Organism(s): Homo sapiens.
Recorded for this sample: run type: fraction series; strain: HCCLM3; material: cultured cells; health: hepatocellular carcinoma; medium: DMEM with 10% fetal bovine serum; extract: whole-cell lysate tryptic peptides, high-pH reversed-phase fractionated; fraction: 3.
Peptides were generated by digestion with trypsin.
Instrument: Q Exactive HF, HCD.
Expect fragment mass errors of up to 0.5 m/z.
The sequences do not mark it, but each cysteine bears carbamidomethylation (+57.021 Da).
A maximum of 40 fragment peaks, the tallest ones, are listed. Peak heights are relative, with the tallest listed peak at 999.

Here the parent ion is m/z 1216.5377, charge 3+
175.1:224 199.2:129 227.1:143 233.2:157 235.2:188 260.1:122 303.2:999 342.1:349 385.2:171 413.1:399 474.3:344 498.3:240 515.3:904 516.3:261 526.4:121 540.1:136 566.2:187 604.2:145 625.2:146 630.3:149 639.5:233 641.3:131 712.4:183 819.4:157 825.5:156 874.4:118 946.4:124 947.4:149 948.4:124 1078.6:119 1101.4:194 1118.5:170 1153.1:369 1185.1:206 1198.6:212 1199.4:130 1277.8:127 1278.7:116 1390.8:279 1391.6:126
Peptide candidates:
1. M[Oxidation]LPHAPGVQMQAIPEDAIPEESGDEDEDDPDKR, high, 90%
Chemical formula: C151H235N41O60S2 | Theoretical neutral mass: 3646.6039 Da | Precursor mass error: -3.5 ppm | Share of listed intensity explained: 56% | Bond coverage: 12 of 32 | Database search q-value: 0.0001 | Precursor neutral mass: 3646.591 Da | Residues the ladder does not order: M1-A5, P6-V8, Q11-A12, P14-D24, E25-D26, E27-D28, P30-D31
Peaks accounted for:
175.1 224 y1
199.2 129 ?
227.1 143 ?
233.2 157 a2
235.2 188 ?
260.1 122 ?
303.2 999 y2
342.1 349 ?
385.2 171 ?
413.1 399 ?
474.3 344 b9(2+)
498.3 240 y4-17
515.3 904 y4
516.3 261 y4 isotope
526.4 121 ?
540.1 136 ?
566.2 187 b5
604.2 145 ?
625.2 146 ?
630.3 149 y5
639.5 233 b12(2+)
641.3 131 ?
712.4 183 ?
819.4 157 b8
825.5 156 ?
874.4 118 y7
946.4 124 ?
947.4 149 b9
948.4 124 ?
1078.6 119 b10
1101.4 194 y9-17
1118.5 170 y9
1153.1 369 ?
1185.1 206 ?
1198.6 212 ?
1199.4 130 ?
1277.8 127 ?
1278.7 116 ?
1390.8 279 b13
1391.6 126 b13 isotope